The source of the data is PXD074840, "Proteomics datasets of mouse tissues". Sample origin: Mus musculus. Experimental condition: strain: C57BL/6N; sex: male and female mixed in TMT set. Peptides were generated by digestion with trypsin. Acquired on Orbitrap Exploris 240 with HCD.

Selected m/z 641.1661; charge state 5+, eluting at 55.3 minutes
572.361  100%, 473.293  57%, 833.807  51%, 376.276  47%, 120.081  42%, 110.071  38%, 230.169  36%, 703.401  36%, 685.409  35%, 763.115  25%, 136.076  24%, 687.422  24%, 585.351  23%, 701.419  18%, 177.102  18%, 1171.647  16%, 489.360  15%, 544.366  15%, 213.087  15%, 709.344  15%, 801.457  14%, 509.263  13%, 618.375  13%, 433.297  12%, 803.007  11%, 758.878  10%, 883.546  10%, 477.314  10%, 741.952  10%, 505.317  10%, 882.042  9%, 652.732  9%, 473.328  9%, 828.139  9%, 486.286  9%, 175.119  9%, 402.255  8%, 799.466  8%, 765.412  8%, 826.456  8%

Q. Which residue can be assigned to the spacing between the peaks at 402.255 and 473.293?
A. The distance between the peaks is 71.038, which fits the residue mass of alanine (A), 71.037.

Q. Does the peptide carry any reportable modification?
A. Yes. To be listed: a TMT 6/10/11-plex tag on the N-terminus, a TMT 6/10/11-plex tag on K11, a TMT 6/10/11-plex tag on K19 and a TMT 6/10/11-plex tag on K21.

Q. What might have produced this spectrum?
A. (tmt)-ATAVMPDGQFK(tmt)DISLSEYK(tmt)GK(tmt)
Confidence: 99%

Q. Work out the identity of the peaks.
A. 120.081 immonium F | 136.076 immonium Y | 213.087 PD internal | 230.169 cleaved tag | 376.276 y1 | 402.255 b2 | 433.297 y2 | 473.293 b3 | 477.314 y4++ | 544.366 a4 | 572.361 b4 | 585.351 y6++ | 685.409 y8++ | 701.419 y12+++ | 703.401 b5 | 741.952 y9++ | 763.115 y14+++ | 799.466 y10++ | 801.457 y15+++ | 833.807 y16+++